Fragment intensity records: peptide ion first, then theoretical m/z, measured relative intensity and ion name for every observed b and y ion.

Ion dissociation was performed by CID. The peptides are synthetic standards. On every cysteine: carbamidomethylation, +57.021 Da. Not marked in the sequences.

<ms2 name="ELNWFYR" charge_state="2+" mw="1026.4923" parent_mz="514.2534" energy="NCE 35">
<mz>175.119 243.134 338.182 357.177 393.190 485.251 543.256 671.330 690.325 785.373 853.388 898.457</mz>
<intensity>80 40 420 30 100 1000 30 200 20 160 20 20</intensity>
<ion>"y1" "b2" "y2" "b3" "y5 2+" "y3" "b4" "y4" "b5" "y5" "b6" "y6"</ion>
</ms2>

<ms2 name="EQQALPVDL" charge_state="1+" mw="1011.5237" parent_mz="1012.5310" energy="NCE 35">
<mz>386.167 443.250 457.204 556.334 570.288 627.371 667.341 755.430 766.409 881.436</mz>
<intensity>30 560 60 160 1000 30 20 70 320 330</intensity>
<ion>"b3" "y4" "b4" "y5" "b5" "y6" "b6" "y7" "b7" "b8"</ion>
</ms2>

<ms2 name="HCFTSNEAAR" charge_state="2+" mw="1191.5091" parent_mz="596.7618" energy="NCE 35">
<mz>175.119 246.156 280.643 298.097 317.193 445.165 446.236 474.187 528.232 546.213 560.279 647.311 747.288 748.358 876.331 895.427 947.368 1018.405 1055.458</mz>
<intensity>20 20 60 430 60 70 40 10 190 30 60 140 10 390 60 1000 20 40 410</intensity>
<ion>"y1" "y2" "y5 2+" "b2" "y3" "b3" "y4" "b8 2+" "y9 2+" "b4" "y5" "y6" "b6" "y7" "b7" "y8" "b8" "b9" "y9"</ion>
</ms2>

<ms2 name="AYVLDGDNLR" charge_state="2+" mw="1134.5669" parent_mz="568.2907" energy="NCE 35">
<mz>175.119 235.108 288.203 334.176 401.706 402.246 447.260 451.241 517.273 532.772 562.287 574.294 619.309 689.321 734.336 802.405 848.378 901.474 961.463</mz>
<intensity>40 360 50 550 20 110 250 390 70 100 30 280 30 960 30 1000 30 460 50</intensity>
<ion>"y1" "b2" "y2" "b3" "y7 2+" "y3" "b4" "y8 2+" "y4" "y9 2+" "b5" "y5" "b6" "y6" "b7" "y7" "b8" "y8" "b9"</ion>
</ms2>

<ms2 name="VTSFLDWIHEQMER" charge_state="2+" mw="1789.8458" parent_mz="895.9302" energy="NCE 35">
<mz>288.155 304.162 435.202 471.727 548.308 550.282 563.261 564.766 614.803 622.280 663.335 678.822 692.303 744.353 752.356 795.872 808.874 829.362 846.396 849.414 942.446 962.498 1099.557 1128.526 1228.600 1243.552 1356.636 1487.699 1503.705 1590.737 1616.741</mz>
<intensity>10 30 80 10 30 30 180 60 40 70 90 90 310 20 300 540 50 1000 200 90 370 110 130 400 120 400 210 20 10 50 50</intensity>
<ion>"b3" "y2" "y3" "y7 2+" "b5" "b9 2+" "y4" "y8 2+" "b10 2+" "y9 2+" "b6" "y10 2+" "y5" "b12 2+" "y11 2+" "y12 2+" "b13 2+" "y6" "y13 2+" "b7" "y7" "b8" "b9" "y8" "b10" "y9" "y10" "b12" "y11" "y12" "b13"</ion>
</ms2>

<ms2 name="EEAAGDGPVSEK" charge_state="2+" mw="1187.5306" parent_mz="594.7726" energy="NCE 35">
<mz>259.092 276.155 330.130 363.187 401.167 430.211 462.256 465.730 530.251 559.309 573.215 616.330 630.237 731.357 788.378 826.358 859.416 913.390 930.453 1042.432</mz>
<intensity>50 50 40 460 40 70 30 160 20 130 100 480 10 230 1000 60 270 30 210 20</intensity>
<ion>"b2" "y2" "b3" "y3" "b4" "y9 2+" "y4" "y10 2+" "y11 2+" "y5" "b6" "y6" "b7" "y7" "y8" "b9" "y9" "b10" "y10" "b11"</ion>
</ms2>

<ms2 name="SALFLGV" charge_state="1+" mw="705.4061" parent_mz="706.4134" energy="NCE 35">
<mz>272.160 288.192 419.229 435.260 532.313 548.344 589.334</mz>
<intensity>50 20 260 110 1000 90 380</intensity>
<ion>"b3" "y3" "b4" "y4" "b5" "y5" "b6"</ion>
</ms2>

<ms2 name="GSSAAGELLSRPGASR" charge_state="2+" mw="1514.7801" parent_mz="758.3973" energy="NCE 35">
<mz>262.151 303.130 333.188 374.167 390.210 422.243 431.188 478.785 487.262 515.270 543.307 560.231 563.796 571.817 592.307 607.336 627.826 643.363 671.341 673.315 686.371 730.395 786.399 843.480 873.431 956.564 1029.532 1085.606 1126.585 1142.628 1183.607 1213.665 1254.644 1341.676</mz>
<intensity>20 20 30 20 30 40 40 580 1000 20 80 50 30 90 20 150 90 230 70 90 180 240 50 60 40 90 700 30 190 50 20 10 60 210</intensity>
<ion>"y2" "b4" "y3" "b5" "y4" "y8 2+" "b6" "y9 2+" "y5" "b11 2+" "y10 2+" "b7" "b12 2+" "y11 2+" "b13 2+" "y12 2+" "b14 2+" "y6" "b15 2+" "b8" "y14 2+" "y7" "b9" "y8" "b10" "y9" "b11" "y10" "b12" "y11" "b13" "y12" "b14" "b15"</ion>
</ms2>

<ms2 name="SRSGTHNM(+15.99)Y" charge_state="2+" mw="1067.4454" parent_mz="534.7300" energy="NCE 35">
<mz>182.081 244.140 313.654 329.117 370.675 388.194 413.163 443.159 444.193 489.242 491.214 580.218 626.300 738.288 740.343 825.320</mz>
<intensity>30 40 40 90 320 20 30 130 1000 110 30 50 340 20 200 50</intensity>
<ion>"y1" "b2" "b6 2+" "y2" "b7 2+" "b4" "y7 2+" "y3" "b8 2+" "b5" "y8 2+" "y4" "b6" "y6" "b7" "y7"</ion>
</ms2>